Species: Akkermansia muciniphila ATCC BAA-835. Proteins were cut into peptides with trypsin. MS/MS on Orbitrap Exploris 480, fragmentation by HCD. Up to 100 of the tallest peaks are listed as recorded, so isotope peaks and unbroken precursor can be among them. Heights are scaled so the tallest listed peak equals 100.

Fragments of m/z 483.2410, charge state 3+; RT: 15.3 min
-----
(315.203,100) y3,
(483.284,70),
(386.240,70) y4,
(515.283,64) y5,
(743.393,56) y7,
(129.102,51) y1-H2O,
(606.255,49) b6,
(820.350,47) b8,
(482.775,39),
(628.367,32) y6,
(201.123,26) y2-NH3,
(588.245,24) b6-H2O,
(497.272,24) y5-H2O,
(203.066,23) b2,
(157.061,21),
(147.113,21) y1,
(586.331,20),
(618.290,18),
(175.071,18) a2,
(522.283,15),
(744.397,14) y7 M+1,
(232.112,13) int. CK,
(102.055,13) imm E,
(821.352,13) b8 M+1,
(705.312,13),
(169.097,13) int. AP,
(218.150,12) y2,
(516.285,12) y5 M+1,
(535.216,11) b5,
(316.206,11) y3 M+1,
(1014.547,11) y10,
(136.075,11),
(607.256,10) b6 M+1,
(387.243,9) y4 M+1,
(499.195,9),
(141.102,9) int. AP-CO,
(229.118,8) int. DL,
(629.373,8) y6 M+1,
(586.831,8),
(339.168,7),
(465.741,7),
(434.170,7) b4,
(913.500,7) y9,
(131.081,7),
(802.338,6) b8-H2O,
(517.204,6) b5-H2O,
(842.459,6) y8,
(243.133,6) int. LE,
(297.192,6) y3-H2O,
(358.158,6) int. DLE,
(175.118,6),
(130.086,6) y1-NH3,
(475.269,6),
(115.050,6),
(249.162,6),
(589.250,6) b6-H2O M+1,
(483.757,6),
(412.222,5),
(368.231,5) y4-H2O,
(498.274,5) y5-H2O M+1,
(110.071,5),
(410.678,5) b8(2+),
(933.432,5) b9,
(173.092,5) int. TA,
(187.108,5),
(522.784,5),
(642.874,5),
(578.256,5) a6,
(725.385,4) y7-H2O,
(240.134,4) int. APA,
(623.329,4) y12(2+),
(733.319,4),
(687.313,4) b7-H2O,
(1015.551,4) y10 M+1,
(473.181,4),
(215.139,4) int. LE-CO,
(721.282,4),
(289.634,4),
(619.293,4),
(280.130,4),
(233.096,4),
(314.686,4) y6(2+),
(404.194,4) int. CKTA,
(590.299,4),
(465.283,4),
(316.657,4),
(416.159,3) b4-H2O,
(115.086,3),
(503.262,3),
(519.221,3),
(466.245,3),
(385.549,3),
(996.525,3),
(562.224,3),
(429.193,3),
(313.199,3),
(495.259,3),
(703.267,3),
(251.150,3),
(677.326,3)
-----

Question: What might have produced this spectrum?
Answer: SDCKTAVDLEAPAK
Reliability: 0.99

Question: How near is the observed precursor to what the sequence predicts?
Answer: Computed m/z 483.2414, giving -0.9 ppm error.

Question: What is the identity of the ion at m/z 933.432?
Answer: It is b9 at m/z 933.432: the first 9 residues (SDCKTAVDL), charge 1+.

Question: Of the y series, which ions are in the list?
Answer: y1, y2, y3, y4, y5, y6, y7, y8, y9, y10 and y12.